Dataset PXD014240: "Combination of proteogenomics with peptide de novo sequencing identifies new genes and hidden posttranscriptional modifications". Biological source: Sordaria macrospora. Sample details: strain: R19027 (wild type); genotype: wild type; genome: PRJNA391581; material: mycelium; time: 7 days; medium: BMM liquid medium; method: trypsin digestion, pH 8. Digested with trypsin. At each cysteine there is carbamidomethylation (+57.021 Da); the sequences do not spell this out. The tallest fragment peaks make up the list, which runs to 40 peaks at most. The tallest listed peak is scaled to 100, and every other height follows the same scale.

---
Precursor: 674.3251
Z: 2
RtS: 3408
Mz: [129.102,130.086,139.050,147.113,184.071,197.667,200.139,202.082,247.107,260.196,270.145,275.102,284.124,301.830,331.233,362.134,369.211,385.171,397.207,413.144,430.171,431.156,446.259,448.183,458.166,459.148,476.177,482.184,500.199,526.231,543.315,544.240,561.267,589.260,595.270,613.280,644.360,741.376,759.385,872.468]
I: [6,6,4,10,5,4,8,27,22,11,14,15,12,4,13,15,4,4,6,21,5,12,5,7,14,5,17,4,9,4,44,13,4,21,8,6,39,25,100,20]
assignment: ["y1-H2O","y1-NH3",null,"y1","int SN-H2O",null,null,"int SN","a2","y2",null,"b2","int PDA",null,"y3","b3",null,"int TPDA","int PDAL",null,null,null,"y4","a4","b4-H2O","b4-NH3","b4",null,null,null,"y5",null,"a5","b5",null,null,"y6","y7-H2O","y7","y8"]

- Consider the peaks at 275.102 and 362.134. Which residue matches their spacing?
  Observed difference: 87.032. Matching residue: serine (S). Residue mass: 87.032.

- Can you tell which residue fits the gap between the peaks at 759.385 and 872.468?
  The residue mass of leucine or isoleucine (L/I) is 113.084, which matches the gap of 113.083.

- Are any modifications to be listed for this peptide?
  Yes. What should be reported: cyclisation to pyroglutamate on the N-terminus.

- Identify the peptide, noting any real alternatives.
  (-17.03)-QYSNIDTPDALK, 99%

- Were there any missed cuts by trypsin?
  Count: 0.

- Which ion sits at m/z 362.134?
  That's b3 at m/z 362.134, in other words the first 3 residues (QYS), charge 1+.